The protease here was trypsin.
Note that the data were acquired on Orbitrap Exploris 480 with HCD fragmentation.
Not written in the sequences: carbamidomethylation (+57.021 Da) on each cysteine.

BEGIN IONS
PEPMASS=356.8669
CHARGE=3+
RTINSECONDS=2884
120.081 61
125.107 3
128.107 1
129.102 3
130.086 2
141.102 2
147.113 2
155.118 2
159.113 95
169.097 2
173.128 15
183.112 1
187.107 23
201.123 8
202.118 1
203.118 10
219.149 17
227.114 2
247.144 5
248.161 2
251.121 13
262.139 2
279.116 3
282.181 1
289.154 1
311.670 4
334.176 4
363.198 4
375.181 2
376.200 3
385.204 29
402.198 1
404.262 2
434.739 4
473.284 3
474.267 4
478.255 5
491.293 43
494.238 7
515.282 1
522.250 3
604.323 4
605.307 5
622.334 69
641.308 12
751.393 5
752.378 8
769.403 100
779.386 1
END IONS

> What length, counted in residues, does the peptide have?
Length: 9 residues.

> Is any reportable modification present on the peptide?
No, none to report.

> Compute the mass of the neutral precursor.
Evaluating 3 × (m/z − 1.00728) gives 1067.579 Da.

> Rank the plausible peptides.
LSVFMSRTK
Confidence: 99%
Also possible: none close

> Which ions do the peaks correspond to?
{"immonium F": 120.081, "y1-H2O": 129.102, "y1-NH3": 130.086, "y1": 147.113, "internal SV-CO": 159.113, "internal SV-H2O": 169.097, "a2": 173.128, "b2-H2O": 183.112, "internal SV": 187.107, "b2": 201.123, "internal VF-CO": 219.149, "internal VF": 247.144, "y2": 248.161, "internal FM-CO": 251.121, "internal FM": 279.116, "b3-H2O": 282.181, "y5++": 311.670, "internal SVF": 334.176, "internal MSR": 375.181, "y6-H2O++": 376.200, "y6++": 385.204, "y3": 404.262, "y7++": 434.739, "y4-H2O": 473.284, "y4-NH3": 474.267, "y8++": 478.255, "y4": 491.293, "internal FMSR": 522.250, "y5-H2O": 604.323, "y5-NH3": 605.307, "y5": 622.334, "y6-H2O": 751.393, "y6-NH3": 752.378, "y6": 769.403}

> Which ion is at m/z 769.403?
The peak at m/z 769.403 is assigned to y6, which represents the last 6 residues (FMSRTK), charge 1+.

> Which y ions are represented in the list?
y1, y2, y3, y4, y5, y6, y7 and y8.